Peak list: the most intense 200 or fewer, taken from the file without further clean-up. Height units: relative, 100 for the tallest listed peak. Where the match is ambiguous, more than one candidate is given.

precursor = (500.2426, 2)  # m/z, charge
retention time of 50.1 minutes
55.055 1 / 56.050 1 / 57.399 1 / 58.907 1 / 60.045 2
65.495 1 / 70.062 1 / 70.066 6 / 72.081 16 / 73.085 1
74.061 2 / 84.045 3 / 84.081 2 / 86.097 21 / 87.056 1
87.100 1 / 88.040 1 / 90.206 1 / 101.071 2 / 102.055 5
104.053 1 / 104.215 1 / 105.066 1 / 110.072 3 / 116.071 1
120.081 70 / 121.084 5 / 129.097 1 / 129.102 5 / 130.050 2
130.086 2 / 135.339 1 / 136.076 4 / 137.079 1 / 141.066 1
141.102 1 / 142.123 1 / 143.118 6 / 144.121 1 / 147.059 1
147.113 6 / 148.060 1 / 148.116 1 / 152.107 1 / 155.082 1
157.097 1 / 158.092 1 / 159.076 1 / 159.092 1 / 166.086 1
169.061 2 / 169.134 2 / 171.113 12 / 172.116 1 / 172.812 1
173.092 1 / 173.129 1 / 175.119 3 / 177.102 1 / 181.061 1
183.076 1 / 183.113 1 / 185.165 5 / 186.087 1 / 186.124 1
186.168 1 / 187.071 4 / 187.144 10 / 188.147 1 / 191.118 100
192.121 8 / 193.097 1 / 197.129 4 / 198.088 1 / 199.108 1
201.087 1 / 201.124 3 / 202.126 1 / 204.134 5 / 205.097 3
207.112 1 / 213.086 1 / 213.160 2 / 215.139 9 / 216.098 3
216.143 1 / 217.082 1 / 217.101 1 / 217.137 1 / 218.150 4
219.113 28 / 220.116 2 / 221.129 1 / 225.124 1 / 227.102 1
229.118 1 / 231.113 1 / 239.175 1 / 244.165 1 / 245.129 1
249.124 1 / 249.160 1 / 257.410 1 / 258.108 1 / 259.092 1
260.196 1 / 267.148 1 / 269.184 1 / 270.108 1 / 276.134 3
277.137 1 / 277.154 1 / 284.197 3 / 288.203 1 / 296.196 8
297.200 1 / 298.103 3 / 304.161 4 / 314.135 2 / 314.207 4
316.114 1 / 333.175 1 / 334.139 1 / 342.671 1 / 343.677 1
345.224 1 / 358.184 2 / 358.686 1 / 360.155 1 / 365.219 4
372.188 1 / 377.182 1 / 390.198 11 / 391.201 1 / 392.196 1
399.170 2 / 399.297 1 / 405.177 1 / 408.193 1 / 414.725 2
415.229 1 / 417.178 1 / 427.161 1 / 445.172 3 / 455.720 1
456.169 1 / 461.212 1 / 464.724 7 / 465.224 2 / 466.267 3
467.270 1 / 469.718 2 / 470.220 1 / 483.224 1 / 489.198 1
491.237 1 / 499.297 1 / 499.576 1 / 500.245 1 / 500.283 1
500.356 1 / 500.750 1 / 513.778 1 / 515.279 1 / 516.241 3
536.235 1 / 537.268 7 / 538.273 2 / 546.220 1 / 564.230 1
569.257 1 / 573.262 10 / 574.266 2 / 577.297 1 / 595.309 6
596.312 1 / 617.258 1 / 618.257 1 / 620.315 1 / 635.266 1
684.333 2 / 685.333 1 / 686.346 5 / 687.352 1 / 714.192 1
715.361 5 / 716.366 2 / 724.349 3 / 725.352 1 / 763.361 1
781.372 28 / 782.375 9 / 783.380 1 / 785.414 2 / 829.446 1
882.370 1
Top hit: AFGEETFAK
How sure: 0.99
Alternative assignments: none close
Mods: none
Mass error: -0.3 ppm
Share of listed intensity explained: 56%
Bonds covered: 8 of 8
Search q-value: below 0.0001
Protein: Enoyl reductase (CNAG_04652, J9W0J1)
Position in protein: 305-313
Species: Cryptococcus neoformans
Order not fixed by the main ion series: none
Assignments: 191.12 [a2], 120.08 [imm. F], 781.37 [y7], 219.11 [b2], 782.38 [y7 iso1], 192.12 [a2 iso1], 464.72 [y8^2+], 147.11 [y1], 595.31 [y5], 129.10 [y1-H2O], 102.06 [imm. E], 121.08 [imm. F iso1], 187.07 [int GE], 218.15 [y2], 365.22 [y3], 466.27 [y4], 276.13 [b3], 205.10 [int FG], 724.35 [y6], 201.12 [y2-NH3], 84.05 [imm. E-H2O], 298.10 [int GEE-H2O], 84.08 [imm. K-NH3], 74.06 [imm. T], 465.22 [y8^2+ iso1], 130.09 [y1-NH3], 220.12 [b2 iso1], 169.06 [int GE-H2O], 596.31 [y5 iso1], 159.08 [int GE-CO], 231.11 [int TF-H2O], 334.14 [int FGE], 783.38 [y7 iso2], 316.11 [int GEE], 405.18 [b4], 635.27 [b6], 500.25 [parent^2+], 617.26 [b6-H2O], 221.13 [int TF-CO], 177.10 [int FG-CO], 377.18 [a4], 763.36 [y7-H2O], 725.35 [y6 iso1], 618.26 [b6-H2O iso1], 249.12 [int TF], 467.27 [y4 iso1], 577.30 [y5-H2O], 259.09 [int EE], 455.72 [y8-H2O^2+], 491.24 [parent-H2O^2+], 202.13 [y2-NH3 iso1], 277.14 [b3 iso1], 225.12 [y4-NH3^2+], 500.75 [parent^2+ iso1], 148.12 [y1 iso1]

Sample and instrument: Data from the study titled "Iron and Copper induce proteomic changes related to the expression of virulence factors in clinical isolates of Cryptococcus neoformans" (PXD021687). This one is from Cryptococcus neoformans VNI. The study asks how combined iron and copper exposure changes the cytoplasmic proteome of two clinical isolates of Cryptococcus neoformans var. grubii VNI with high and low pathogenicity. Each isolate was grown in minimal medium with or without 50 µM iron plus 500 µM copper, in four biological replicates, and the conditions were compared by label-free quantitative proteomics. For digestion, trypsin was used. Note that the instrument was Q Exactive HF.